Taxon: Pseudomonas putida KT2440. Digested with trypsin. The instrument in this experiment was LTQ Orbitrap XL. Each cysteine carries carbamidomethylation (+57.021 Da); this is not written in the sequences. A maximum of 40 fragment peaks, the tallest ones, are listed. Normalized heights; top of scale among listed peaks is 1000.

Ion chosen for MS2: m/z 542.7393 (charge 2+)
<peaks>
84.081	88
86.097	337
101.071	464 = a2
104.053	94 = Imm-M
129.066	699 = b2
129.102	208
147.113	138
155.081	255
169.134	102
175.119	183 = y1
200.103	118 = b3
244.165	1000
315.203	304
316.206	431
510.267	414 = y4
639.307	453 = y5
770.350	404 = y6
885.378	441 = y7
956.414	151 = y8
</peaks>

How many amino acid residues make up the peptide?
It has 10 residues.

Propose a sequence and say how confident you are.
GAADMETAYR - very high

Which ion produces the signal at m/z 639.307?
m/z 639.307 is due to y5, that is, the last 5 residues (ETAYR), charge 1+.

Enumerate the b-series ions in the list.
b2 and b3.